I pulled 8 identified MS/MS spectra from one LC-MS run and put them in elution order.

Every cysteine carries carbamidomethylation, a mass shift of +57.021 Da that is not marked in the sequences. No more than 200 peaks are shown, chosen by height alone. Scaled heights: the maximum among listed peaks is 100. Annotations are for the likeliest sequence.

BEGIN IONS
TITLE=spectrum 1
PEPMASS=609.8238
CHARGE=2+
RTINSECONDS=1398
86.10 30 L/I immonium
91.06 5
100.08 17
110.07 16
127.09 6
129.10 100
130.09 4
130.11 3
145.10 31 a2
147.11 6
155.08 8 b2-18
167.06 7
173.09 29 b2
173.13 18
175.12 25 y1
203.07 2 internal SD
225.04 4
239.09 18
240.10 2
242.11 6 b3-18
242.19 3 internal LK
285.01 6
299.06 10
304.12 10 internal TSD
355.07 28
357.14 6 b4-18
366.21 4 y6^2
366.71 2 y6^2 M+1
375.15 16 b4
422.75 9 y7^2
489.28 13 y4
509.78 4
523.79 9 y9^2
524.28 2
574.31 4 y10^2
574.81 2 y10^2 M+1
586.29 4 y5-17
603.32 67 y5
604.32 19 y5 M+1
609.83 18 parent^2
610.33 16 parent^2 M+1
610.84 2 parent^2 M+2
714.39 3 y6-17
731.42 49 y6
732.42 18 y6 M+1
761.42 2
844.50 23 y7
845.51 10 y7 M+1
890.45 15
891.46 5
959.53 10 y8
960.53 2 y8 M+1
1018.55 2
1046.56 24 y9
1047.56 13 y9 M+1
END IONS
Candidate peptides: {"ATSDLKNTNVR": "confident, 99%"}

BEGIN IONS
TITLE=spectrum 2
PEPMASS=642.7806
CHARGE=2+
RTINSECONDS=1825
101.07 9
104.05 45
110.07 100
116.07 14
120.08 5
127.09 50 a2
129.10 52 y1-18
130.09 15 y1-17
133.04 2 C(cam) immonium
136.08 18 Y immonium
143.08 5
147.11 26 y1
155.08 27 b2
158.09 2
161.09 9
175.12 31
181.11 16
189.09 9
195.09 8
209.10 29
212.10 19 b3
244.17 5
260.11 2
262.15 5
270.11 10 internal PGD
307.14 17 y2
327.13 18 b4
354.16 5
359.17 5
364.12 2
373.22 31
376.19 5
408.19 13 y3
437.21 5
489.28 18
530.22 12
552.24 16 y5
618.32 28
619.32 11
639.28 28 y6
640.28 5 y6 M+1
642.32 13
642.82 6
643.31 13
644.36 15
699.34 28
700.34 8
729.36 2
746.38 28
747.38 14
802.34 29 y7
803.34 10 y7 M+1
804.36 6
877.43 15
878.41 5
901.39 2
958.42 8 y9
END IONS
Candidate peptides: {"GPGDGVYSGSTCK": "confident, 99%"}

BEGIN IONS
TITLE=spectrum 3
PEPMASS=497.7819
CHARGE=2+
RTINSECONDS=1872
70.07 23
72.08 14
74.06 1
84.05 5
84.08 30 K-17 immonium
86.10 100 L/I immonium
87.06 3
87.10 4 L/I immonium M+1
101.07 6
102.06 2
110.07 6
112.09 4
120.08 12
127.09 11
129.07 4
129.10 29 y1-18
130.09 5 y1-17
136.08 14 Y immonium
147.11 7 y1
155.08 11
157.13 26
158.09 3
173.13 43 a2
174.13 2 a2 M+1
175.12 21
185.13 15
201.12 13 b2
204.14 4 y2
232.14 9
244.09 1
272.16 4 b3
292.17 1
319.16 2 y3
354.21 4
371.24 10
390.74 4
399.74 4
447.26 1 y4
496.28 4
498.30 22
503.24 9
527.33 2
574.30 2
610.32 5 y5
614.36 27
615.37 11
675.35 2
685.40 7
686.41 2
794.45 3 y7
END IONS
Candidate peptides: {"SLAIYKDGK": "confident, 99%"}

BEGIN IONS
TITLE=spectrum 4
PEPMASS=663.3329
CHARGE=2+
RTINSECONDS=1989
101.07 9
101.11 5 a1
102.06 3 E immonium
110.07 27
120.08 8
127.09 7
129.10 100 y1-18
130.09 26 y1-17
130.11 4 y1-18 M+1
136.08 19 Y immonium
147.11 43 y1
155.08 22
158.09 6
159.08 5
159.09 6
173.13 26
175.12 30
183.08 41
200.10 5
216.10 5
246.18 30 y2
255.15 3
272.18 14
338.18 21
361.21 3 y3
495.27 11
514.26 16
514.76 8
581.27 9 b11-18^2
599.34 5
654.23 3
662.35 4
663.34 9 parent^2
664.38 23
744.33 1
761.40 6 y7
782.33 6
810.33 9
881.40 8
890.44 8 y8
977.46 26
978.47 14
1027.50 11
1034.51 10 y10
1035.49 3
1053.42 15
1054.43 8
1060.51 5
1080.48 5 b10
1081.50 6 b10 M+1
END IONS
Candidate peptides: {"KYSGEEGTIDVK": "confident, 99%"}

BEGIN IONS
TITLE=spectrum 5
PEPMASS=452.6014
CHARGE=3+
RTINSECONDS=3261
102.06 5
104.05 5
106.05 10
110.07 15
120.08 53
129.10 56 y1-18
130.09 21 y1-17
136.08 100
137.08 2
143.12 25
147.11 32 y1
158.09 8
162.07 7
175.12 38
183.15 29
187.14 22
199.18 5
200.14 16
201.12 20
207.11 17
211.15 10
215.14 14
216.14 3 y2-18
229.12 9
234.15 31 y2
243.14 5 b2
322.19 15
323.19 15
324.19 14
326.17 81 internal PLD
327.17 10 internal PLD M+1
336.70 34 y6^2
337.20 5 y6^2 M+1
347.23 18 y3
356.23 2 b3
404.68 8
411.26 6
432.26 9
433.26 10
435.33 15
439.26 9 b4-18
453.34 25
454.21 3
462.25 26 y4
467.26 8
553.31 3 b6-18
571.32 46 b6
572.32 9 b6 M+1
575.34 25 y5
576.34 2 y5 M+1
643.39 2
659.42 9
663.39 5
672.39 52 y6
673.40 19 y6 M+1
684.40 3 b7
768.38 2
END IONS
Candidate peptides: {"NKLTGGIPLDISK": "confident, 99%"}

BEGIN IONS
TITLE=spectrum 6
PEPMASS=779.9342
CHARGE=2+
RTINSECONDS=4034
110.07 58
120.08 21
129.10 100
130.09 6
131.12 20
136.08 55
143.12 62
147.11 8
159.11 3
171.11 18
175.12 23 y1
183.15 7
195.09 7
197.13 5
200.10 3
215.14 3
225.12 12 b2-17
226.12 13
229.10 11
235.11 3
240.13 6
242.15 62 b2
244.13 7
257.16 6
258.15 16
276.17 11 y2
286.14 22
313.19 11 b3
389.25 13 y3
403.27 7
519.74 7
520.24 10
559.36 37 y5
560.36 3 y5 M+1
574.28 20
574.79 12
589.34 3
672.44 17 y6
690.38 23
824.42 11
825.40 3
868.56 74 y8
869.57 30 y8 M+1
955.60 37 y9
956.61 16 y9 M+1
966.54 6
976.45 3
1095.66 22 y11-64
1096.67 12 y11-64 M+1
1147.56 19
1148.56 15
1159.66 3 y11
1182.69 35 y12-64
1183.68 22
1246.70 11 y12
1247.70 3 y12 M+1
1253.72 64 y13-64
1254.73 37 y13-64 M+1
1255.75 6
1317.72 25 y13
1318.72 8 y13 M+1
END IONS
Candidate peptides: {"IQASGM[+15.9949]SPVIGILTR": "confident, 99%"}

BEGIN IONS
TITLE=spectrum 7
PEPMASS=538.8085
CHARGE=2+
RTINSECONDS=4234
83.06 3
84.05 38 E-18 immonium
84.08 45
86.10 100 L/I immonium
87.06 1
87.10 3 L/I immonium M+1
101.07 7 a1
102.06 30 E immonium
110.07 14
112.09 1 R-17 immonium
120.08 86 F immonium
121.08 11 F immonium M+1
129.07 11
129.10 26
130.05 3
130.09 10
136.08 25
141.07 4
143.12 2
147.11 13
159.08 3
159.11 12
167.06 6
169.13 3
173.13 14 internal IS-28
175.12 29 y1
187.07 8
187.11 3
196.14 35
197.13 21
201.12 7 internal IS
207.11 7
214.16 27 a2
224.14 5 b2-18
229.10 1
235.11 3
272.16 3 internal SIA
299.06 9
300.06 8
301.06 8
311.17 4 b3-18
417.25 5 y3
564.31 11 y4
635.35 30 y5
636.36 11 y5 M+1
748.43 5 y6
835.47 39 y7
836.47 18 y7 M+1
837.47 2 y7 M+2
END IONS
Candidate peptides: {"QISIAFLER": "confident, 99%"}

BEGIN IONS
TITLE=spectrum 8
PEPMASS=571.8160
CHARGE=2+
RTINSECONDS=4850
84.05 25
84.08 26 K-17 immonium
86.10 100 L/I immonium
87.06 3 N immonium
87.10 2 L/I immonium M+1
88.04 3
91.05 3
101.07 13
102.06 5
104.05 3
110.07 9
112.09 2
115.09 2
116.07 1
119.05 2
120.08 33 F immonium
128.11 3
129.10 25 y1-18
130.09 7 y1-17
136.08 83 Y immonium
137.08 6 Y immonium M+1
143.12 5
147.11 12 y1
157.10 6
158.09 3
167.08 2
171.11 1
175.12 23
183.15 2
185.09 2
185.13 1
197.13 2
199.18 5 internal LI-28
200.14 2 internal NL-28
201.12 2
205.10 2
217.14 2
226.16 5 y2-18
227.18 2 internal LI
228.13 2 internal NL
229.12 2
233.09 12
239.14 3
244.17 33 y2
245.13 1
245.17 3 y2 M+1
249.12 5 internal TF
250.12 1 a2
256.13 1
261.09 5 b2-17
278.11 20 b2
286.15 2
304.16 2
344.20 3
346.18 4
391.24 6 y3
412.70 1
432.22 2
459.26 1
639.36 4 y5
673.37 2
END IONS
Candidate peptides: {"YNLITFFPK": "confident, 98%"}

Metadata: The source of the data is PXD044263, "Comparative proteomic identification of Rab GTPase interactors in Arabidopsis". The sample was taken from Arabidopsis thaliana. Sample details: strain: Col-0; material: roots; treatment: naphthyl acetic acid; dose: 5 µM; time: 3 days after treatment (17 days growth); medium: 0.3x Murashige and Skoog, 1% sucrose, liquid; extract: anti-GFP co-immunoprecipitation of crosslinked microsomes. Digestion was done with trypsin. The experiment used Q Exactive as its mass spectrometer.